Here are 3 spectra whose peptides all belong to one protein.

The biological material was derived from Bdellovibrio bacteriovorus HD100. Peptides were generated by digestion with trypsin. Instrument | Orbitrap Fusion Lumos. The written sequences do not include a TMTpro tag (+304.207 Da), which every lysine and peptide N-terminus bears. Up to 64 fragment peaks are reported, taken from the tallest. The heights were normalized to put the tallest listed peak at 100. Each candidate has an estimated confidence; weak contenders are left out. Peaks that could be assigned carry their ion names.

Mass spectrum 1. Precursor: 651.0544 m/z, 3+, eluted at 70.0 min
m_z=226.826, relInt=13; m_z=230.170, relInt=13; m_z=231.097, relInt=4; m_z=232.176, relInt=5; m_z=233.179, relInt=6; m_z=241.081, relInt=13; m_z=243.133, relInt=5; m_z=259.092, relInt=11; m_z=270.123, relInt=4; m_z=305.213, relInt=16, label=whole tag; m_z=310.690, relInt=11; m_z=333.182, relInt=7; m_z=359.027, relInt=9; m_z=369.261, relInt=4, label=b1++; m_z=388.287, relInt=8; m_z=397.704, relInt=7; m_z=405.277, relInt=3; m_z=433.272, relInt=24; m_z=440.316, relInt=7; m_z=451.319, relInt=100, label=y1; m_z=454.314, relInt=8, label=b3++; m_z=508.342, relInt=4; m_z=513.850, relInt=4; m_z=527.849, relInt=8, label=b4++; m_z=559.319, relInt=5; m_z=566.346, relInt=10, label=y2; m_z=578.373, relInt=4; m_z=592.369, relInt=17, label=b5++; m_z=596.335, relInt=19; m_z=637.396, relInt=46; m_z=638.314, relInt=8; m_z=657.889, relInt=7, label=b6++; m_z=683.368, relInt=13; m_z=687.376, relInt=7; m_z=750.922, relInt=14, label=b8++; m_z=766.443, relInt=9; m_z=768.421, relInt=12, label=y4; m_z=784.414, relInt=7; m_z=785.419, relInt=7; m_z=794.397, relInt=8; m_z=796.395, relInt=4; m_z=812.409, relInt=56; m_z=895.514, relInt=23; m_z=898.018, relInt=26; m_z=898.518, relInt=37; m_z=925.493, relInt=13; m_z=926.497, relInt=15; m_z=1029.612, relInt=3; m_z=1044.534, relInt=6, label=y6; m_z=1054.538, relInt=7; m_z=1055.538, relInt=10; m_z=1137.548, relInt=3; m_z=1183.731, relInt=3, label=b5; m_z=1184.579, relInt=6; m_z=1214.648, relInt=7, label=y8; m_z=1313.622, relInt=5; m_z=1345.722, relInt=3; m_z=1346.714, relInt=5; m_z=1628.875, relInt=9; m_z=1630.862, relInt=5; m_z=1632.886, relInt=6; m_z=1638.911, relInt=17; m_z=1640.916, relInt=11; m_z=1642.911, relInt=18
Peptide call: KGLFEMADK
How sure: almost certain, 99%
Probably co-isolated: QYSELEEEWK, charge 3, m/z 650.34; its peaks: b2 at 596.335; y2 at 637.396; b3 at 683.368; y3 at 766.443; b4 at 812.409; b5 at 925.493; b6 at 1054.538

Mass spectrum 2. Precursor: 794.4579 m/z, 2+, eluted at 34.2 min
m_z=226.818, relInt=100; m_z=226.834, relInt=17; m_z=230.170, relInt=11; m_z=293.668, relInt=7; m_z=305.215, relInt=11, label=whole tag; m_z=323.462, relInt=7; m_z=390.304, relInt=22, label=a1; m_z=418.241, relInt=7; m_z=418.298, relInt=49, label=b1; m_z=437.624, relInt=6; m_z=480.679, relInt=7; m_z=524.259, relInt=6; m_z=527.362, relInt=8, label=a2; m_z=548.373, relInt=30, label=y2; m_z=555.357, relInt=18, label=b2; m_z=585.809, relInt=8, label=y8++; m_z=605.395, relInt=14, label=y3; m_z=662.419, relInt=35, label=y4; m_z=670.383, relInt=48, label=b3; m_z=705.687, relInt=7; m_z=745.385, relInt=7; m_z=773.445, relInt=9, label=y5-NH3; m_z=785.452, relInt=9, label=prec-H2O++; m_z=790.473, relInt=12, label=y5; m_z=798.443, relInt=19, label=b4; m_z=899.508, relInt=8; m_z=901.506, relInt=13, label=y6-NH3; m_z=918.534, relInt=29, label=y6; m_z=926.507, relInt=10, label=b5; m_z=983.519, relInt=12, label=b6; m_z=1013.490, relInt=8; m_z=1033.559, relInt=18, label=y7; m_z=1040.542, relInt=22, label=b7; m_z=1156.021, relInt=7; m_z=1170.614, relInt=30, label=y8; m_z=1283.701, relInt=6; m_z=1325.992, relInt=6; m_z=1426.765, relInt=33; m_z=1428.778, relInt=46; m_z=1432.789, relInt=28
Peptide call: IHDQQGGPK
How sure: almost certain, 99%

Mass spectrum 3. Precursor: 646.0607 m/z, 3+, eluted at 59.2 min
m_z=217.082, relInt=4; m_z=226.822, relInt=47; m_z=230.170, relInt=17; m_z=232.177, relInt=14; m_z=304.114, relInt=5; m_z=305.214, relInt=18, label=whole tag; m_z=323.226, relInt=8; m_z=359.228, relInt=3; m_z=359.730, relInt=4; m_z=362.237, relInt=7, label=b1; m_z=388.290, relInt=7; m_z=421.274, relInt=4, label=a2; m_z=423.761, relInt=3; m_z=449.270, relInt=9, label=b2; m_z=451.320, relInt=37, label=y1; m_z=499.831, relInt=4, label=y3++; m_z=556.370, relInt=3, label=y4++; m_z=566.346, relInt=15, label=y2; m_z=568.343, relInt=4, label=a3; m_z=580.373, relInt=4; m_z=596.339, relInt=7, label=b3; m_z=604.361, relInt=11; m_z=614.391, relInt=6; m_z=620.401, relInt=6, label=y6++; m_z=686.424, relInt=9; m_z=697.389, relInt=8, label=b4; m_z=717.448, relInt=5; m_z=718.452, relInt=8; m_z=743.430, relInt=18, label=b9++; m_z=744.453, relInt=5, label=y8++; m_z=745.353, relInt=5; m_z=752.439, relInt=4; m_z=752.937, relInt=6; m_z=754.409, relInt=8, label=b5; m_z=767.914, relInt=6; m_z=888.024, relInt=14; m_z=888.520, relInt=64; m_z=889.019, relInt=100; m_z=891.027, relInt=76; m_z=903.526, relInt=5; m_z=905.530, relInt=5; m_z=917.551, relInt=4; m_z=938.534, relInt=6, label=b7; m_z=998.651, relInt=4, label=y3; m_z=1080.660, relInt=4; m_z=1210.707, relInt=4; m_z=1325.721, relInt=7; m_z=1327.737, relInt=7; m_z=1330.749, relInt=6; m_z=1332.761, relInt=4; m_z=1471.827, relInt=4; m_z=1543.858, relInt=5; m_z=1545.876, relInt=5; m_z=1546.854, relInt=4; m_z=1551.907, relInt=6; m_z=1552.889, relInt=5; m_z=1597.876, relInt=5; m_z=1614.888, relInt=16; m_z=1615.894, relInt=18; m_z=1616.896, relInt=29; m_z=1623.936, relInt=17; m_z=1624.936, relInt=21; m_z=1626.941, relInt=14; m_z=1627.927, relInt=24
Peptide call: GSFTGALKDK
How sure: almost certain, 99%

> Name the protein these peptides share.
Nitrogen fixation specific regulatory protein NifA (nifA, Q6MRD2).

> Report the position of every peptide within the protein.
GSFTGALKDK (293-302), KGLFEMADK (303-311), IHDQQGGPK (407-415).

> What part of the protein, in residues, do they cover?
Coverage 5% (28/535 residues).